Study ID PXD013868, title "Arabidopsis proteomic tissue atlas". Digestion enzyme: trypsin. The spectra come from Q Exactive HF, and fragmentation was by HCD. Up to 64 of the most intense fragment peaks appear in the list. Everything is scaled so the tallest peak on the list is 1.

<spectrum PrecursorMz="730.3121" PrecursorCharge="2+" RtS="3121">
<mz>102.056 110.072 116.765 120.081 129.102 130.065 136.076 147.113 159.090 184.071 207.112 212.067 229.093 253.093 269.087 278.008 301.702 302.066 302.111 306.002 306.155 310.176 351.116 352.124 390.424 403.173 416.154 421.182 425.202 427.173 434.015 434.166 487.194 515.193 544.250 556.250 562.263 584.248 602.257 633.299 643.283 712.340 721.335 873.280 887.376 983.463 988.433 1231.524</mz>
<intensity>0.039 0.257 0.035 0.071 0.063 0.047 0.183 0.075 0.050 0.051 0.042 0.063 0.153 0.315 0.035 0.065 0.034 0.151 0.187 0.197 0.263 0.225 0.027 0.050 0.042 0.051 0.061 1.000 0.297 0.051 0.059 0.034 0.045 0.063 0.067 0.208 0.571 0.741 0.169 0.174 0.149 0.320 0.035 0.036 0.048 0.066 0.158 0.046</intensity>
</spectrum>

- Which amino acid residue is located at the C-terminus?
  K = lysine.

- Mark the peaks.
  y1 +K = 147.113; y2 +Y = 310.176; y3 +D = 425.202; y7 = 887.376; y8 +T = 988.433; y10 +GW = 1231.524; b2 +NN = 229.093; y1-H2O = 129.102; b2-NH3 = 212.067; b3-NH3 = 269.087; Imm-E = 102.056; Imm-Y = 136.076; Imm-W = 159.090

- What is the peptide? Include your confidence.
  NNGWTM(ox)ESVDYK
Probability correct: 0.99

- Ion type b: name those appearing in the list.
  b2.